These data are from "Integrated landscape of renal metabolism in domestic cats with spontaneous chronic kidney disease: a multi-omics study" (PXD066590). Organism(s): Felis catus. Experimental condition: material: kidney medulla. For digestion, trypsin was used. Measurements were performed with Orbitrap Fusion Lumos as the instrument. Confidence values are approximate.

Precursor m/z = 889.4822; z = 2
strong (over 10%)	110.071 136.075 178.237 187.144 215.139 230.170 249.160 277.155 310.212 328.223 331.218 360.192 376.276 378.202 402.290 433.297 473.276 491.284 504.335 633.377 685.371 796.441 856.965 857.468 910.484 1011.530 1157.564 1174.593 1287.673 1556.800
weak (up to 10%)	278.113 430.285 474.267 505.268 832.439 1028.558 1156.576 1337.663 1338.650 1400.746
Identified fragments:
376.276: y1 +K(tmt)
433.297: y2 +G
504.335: y3 +A
633.377: y4 +E
796.441: y5 +Y
910.484: y6 +N
1011.530: y7 +T
1174.593: y8 +Y
1287.673: y9 +I
277.155: b2 +YI
378.202: b3 +T
491.284: b4 +L
1156.576: y8-H2O
1157.564: y8-NH3
360.192: b3-H2O
473.276: b4-H2O
249.160: a2
187.144: internal IT-CO
215.139: internal IT
278.113: internal NY
310.212: internal ITL-H2O
328.223: internal ITL
136.075: immonium Y
230.170: tag ion
Putative peptide: YITLIYTNYEAGK(tmt)
ID confidence: very strong, 99%
Calculated mass: 1776.9501 Da
Mass error: -0.1 ppm
Matched intensity: 79%
Bonds covered: 11 of 12
Taxon: Felis catus
Precursor neutral mass: 1776.950 Da
Order not shown by the fragments: Y1-I2